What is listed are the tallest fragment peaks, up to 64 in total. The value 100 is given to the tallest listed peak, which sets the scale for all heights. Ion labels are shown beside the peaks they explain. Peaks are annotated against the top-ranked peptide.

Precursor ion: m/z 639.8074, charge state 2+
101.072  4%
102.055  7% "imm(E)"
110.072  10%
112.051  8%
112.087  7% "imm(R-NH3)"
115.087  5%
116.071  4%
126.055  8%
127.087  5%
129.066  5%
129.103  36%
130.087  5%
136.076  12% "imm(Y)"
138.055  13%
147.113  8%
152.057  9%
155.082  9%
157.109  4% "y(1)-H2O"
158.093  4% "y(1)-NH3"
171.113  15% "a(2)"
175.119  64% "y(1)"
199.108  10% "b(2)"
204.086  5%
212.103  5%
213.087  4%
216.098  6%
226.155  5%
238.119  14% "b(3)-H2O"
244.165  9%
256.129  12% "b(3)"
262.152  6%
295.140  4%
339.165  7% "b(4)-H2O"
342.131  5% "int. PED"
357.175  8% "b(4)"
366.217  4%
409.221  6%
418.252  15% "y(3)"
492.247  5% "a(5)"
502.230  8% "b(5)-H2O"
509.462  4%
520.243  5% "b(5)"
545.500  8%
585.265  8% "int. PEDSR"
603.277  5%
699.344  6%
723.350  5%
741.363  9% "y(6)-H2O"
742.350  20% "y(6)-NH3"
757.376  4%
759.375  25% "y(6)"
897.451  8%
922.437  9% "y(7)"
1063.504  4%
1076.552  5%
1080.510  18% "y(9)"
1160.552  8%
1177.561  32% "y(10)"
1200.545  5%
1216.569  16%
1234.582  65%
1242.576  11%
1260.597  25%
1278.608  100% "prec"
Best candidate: TPGTYPEDSRR (0.99)
Molecular formula: C53H83N17O20
Monoisotopic mass: 1277.6000 Da
Bonds covered: 7 of 10
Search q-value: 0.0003
From protein: Msx2-interacting protein (SPEN, Q96T58)
Protein positions: 638-648
Protein's organism: Homo sapiens
Precursor neutral mass: 1277.600 Da
Residues the ladder does not order: P6-D8, S9-R10

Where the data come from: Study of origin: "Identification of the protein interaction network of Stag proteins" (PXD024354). The sample was sourced from Homo sapiens. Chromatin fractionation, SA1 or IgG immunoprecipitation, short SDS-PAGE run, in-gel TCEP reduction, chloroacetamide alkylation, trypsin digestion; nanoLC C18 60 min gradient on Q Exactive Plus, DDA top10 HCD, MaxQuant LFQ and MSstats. Recorded for this sample: strain: HCT116 RAD21-mAID-mClover OsTIR1; material: chromatin-bound protein immunoprecipitate. Protease for the digest: trypsin. Processing: isotope clusters collapsed and converted to charge 1; other peaks left as measured.